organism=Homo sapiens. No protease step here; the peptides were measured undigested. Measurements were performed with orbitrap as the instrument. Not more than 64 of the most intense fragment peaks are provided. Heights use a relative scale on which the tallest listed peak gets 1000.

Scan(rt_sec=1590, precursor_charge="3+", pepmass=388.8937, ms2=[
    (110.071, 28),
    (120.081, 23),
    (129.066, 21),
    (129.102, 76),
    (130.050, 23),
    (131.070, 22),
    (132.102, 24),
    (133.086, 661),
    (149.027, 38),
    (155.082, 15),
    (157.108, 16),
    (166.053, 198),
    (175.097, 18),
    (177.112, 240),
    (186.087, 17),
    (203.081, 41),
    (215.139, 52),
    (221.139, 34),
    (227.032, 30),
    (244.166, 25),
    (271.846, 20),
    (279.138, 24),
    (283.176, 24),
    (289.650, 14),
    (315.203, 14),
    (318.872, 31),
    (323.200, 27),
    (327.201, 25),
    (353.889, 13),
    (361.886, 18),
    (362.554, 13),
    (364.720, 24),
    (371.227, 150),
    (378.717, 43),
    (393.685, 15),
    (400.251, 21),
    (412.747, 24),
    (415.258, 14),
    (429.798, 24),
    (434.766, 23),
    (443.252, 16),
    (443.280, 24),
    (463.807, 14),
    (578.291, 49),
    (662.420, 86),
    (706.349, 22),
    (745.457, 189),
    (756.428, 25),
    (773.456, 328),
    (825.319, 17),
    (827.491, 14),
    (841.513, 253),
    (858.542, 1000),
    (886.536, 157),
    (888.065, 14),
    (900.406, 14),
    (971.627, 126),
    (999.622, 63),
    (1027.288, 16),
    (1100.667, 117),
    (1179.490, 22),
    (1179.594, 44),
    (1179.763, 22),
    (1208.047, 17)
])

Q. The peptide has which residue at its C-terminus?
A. Methionine, i.e. M.

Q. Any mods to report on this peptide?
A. Yes, the peptide is modified: oxidation on M9.

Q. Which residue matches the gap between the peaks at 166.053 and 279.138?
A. Gap 113.085: leucine or isoleucine (L/I), residue mass 113.084.

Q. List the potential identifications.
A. RRFKGQILM(+15.99) (confidence 0.99)

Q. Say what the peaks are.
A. immonium F = 120.081, b2 2+ = 157.108, y1 = 166.053, y2-CH4SO = 215.139, y2 = 279.138, b5 2+ = 323.200, b6-NH3 2+ = 378.717, b7-H2O 2+ = 434.766, b3-NH3 = 443.252, a6 = 745.457, b6-NH3 = 756.428, b6 = 773.456, a7 = 858.542, b7 = 886.536, a8 = 971.627, b8 = 999.622